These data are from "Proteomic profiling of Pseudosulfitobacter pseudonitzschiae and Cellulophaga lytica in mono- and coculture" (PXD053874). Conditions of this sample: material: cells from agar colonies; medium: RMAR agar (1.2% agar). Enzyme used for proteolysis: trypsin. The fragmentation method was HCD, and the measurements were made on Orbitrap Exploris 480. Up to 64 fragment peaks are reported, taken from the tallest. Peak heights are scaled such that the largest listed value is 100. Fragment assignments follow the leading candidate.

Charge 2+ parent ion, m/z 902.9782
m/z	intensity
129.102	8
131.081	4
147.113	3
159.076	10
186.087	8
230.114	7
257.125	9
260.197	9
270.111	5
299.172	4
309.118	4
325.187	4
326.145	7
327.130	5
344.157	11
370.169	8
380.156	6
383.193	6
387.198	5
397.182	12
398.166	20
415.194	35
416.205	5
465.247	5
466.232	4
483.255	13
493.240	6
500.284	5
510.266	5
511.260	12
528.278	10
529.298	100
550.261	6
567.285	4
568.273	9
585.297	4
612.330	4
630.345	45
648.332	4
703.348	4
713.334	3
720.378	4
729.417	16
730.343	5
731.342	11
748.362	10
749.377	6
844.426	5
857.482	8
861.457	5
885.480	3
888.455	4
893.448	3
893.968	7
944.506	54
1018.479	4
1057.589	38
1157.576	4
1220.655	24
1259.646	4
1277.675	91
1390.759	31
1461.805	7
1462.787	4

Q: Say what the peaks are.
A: 529.298 -> y5 | 1277.675 -> y12 | 944.506 -> y9 | 630.345 -> y6 | 1057.589 -> y10 | 415.194 -> b5 | 1390.759 -> y13 | 1220.655 -> y11 | 398.166 -> b5-NH3 | 729.417 -> y7 | 397.182 -> b5-H2O | 731.342 -> b8-NH3 | 344.157 -> b4 | 528.278 -> b6 | 748.362 -> b8 | 159.076 -> b2 | 568.273 -> b7-NH3 | 260.197 -> y2 | 257.125 -> internal AAN | 186.087 -> internal AN | 129.102 -> y1-H2O | 1461.805 -> y14 | 230.114 -> b3 | 326.145 -> b4-H2O | 893.968 -> prec-H2O^2 | 383.193 -> internal PGDL | 327.130 -> b4-NH3 | 510.266 -> b6-H2O | 500.284 -> a6 | 387.198 -> a5 | 270.111 -> internal PGD | 844.426 -> b9-NH3 | 131.081 -> a2 | 612.330 -> y6-H2O | 567.285 -> b7-H2O | 585.297 -> b7 | 299.172 -> internal NAL | 147.113 -> y1

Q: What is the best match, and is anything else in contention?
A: SAANALGYISQVTPGDLK
Posterior probability: 99%

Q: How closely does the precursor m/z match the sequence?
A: That is an error of +2.9 ppm, since the calculated m/z is 902.9756.

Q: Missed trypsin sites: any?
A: The peptide contains none.